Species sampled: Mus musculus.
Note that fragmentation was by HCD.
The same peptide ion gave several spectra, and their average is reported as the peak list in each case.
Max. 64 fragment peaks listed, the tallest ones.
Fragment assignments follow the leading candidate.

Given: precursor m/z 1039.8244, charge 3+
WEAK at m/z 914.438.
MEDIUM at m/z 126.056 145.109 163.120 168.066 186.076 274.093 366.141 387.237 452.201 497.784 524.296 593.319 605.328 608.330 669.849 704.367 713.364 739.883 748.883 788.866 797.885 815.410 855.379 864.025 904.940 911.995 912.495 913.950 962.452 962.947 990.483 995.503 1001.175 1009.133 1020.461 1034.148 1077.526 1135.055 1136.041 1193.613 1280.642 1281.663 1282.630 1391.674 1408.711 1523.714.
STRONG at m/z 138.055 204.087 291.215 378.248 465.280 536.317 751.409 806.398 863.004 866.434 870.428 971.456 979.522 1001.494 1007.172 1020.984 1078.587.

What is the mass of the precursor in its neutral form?
Evaluating 3 × (m/z − 1.00728) gives 3116.451 Da.

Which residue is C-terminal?
The residue is lysine (K).

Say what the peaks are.
291.22 = y1; 378.25 = y2; 465.28 = y3; 536.32 = y4; 751.41 = y6; 866.43 = y7; 979.52 = y8; 1078.59 = y9; 1193.61 = y10; 1280.64 = y11; 1408.71 = y12; 387.24 = b2; 524.30 = b3; 1523.71 = b10; 797.89 = b11++; 855.38 = b12++; 1391.67 = y12-NH3; 593.32 = b4-H3PO4; 497.78 = b6-H3PO4++; 605.33 = b8-H3PO4++; 669.85 = b9-H3PO4++; 713.36 = b10-H3PO4++; 748.88 = b11-H3PO4++; 788.87 = b11-H2O++; 806.40 = b12-H3PO4++; 870.43 = b13-H3PO4++; 913.95 = b14-H3PO4++; 971.46 = b15-H3PO4++; 1020.98 = b16-H3PO4++; 1077.53 = b17-H3PO4++; 1135.06 = b18-H3PO4++; 1007.17 = precursor-H3PO4+++; 1034.15 = precursor-NH3+++; 145.11 = whole tag; 914.44 = b14-H3PO4++ iso1; 1281.66 = y11 iso1

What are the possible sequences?
1) [iTRAQ4plex]-LEHS[Phospho]K[iTRAQ4plex]ESQESADQSDVIDSQASSK[iTRAQ4plex] - high, 95%

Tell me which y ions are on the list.
y1, y2, y3, y4, y6, y7, y8, y9, y10, y11 and y12.

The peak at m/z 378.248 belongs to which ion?
m/z 378.248 = y2; the last 2 residues (SK), charge 1+.

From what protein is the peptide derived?
Osteopontin (Spp1, P10923), residues 225 to 248.

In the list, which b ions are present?
b2, b3, b10, b11 and b12.